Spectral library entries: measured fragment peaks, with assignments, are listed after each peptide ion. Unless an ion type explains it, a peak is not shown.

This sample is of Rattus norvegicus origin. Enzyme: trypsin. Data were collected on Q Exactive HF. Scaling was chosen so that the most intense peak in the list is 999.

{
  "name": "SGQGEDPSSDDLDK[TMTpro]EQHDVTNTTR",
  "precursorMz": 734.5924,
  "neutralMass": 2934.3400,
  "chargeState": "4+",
  "msms": {"110.0711": [47, "imm(H)"], "117.0658": [55, "a(2)"], "145.0607": [115, "b(2)"], "157.0971": [23, "internal PS-CO"], "169.0606": [30, "internal GE-H2O"], "175.1188": [48, "y(1)"], "185.0920": [39, "internal PS"], "186.0873": [56, "internal GQ"], "187.0711": [35, "internal GE"], "273.1192": [45, "b(3)"], "302.0986": [20, "internal GED"], "305.2142": [25, "cleaved tag"], "330.1407": [35, "b(4)"], "387.1507": [30, "internal DPSS"], "491.2570": [27, "y(4)"], "502.1778": [45, "internal PSSDD"], "592.3056": [76, "y(5)"], "691.3732": [154, "y(6)"], "806.3995": [206, "y(7)"], "943.4582": [259, "y(8)"], "1054.4927": [74, "y(9)-NH3"], "1071.5176": [86, "y(9)"], "1200.5590": [57, "y(10)"], "1632.8618": [183, "y(11)"], "1747.8885": [131, "y(12)"], "1860.9717": [142, "y(13)"], "1975.9996": [140, "y(14)"], "2091.0271": [94, "y(15)"], "2160.0354": [44, "y(16)-H2O"], "2178.0571": [183, "y(16)"], "2247.0735": [71, "y(17)-H2O"], "2265.0906": [272, "y(17)"], "2344.1238": [205, "y(18)-H2O"], "2362.1421": [999, "y(18)"], "2459.1497": [72, "y(19)-H2O"], "2477.1675": [148, "y(19)"], "2645.2183": [39, "y(21)-H2O"], "2663.2322": [98, "y(21)"], "2773.2786": [42, "y(22)-H2O"]}
}
Estimated probability: 99%

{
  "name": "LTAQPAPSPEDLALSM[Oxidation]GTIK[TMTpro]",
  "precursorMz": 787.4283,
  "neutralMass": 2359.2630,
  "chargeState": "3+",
  "msms": {"187.1441": [91, "a(2)"], "197.1285": [84, "b(2)-H2O"], "215.1391": [155, "b(2)"], "268.1660": [117, "b(3)-H2O"], "301.1508": [56, "internal TAQ"], "305.2145": [106, "cleaved tag"], "342.1296": [107, "internal PED"], "414.2349": [105, "b(4)"], "451.3202": [999, "y(1)"], "526.2149": [118, "internal PSPED"], "526.2509": [61, "internal PEDLA"], "564.4042": [340, "y(2)"], "582.3254": [87, "b(6)"], "639.2978": [53, "internal PSPEDL"], "665.4523": [136, "y(3)"], "704.4635": [87, "y(4)-H2O"], "722.4738": [342, "y(4)"], "766.4097": [71, "b(8)"], "805.5114": [78, "y(5)-CH4SO"], "869.5095": [80, "y(5)"], "892.5433": [144, "y(6)-CH4SO"], "938.5313": [66, "y(6)-H2O"], "956.5416": [171, "y(6)"], "1107.5323": [199, "b(11)"], "1291.6542": [86, "b(13)"]}
}
Estimated probability: 99%

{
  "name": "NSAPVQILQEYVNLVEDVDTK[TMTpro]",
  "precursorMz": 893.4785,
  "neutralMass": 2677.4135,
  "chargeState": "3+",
  "msms": {"136.0757": [247, "imm(Y)"], "169.1334": [83, "internal PV-CO"], "197.1284": [57, "internal PV"], "200.1393": [102, "internal VQ-CO"], "202.0821": [221, "b(2)"], "214.1186": [68, "internal VN"], "228.1342": [99, "internal VQ"], "242.1499": [76, "internal QI"], "245.0768": [59, "internal ED"], "255.1087": [70, "b(3)-H2O"], "273.1195": [189, "b(3)"], "305.2144": [63, "cleaved tag"], "325.1868": [323, "internal PVQ"], "327.2028": [116, "internal VNL"], "344.1452": [81, "internal VED"], "377.1822": [66, "internal YVN"], "438.2713": [165, "internal PVQI"], "451.3198": [520, "y(1)"], "551.3558": [90, "internal PVQIL"], "552.3676": [622, "y(2)"], "597.2995": [73, "b(6)"], "649.3829": [107, "y(3)-H2O"], "667.3946": [999, "y(3)"], "679.4141": [84, "internal PVQILQ"], "692.3726": [53, "b(7)-H2O"], "693.3563": [67, "b(7)-NH3"], "710.3835": [188, "b(7)"], "748.4500": [56, "y(4)-H2O"], "766.4631": [274, "y(4)"], "806.4404": [56, "b(8)-NH3"], "823.4672": [101, "b(8)"], "863.4782": [69, "y(5)-H2O"], "881.4899": [356, "y(5)"], "934.5051": [62, "b(9)-NH3"], "951.5272": [66, "b(9)"], "992.5220": [174, "y(6)-H2O"], "1010.5325": [576, "y(6)"], "1063.5437": [57, "b(10)-NH3"], "1080.5691": [259, "b(10)"], "1109.6012": [213, "y(7)"], "1243.6321": [134, "b(11)"], "1336.7316": [65, "y(9)"], "1342.7014": [73, "b(12)"], "1456.7435": [61, "b(13)"]}
}
Estimated probability: 99%